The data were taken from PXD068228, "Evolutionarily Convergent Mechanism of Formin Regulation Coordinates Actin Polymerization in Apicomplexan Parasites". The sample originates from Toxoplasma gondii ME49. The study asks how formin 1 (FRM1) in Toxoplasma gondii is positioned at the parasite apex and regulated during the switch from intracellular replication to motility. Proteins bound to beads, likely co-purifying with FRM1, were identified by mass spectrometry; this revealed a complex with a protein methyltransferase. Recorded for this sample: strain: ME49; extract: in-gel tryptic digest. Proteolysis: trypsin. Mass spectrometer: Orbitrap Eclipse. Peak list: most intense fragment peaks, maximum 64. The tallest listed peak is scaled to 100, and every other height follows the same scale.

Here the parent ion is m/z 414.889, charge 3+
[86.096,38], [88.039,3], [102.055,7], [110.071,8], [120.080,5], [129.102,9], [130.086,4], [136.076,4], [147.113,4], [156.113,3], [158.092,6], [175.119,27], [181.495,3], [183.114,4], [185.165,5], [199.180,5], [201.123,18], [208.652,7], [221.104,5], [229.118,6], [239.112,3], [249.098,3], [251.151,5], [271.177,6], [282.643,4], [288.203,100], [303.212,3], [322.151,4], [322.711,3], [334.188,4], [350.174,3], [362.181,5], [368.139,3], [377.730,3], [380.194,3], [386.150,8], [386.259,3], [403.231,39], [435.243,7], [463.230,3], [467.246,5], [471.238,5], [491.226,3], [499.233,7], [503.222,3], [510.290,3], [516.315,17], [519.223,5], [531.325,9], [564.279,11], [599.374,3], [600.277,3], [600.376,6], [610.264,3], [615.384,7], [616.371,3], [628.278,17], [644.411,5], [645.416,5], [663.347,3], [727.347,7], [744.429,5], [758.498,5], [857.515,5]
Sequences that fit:
* M[Oxidation]THLEVIDIR (confidence 99%)
Modified residues: oxidation on M1
Chemical formula: C53H91N15O17S
Matched intensity: 73%
Backbone bonds with an ion: 7 of 9
Protein's organism: Toxoplasma gondii
Measured neutral mass: 1241.645 Da
Stretches of unproven order: M1-H3
Interpreted peaks: y1 (175.119), y2 (288.203), y3 (403.231), y4 (516.315), y5 (615.384), y6 (744.429), y7 (857.515), b3 (386.150), b4 (499.233), b5 (628.278), b6 (727.347), y1-NH3 (158.092), y2-NH3 (271.177), b3-CH4SO (322.151), b3-H2O (368.139), b5-CH4SO (564.279), b5-H2O (610.264), b6-CH4SO (663.347), a4 (471.238), EV-CO internal (201.123), TH-H2O internal (221.104), EV internal (229.118), TH internal (239.112), HL internal (251.151), HLE-H2O internal (362.181), HLE internal (380.194), imm. L/I (86.096), imm. D (88.039), imm. E (102.055), imm. H (110.071)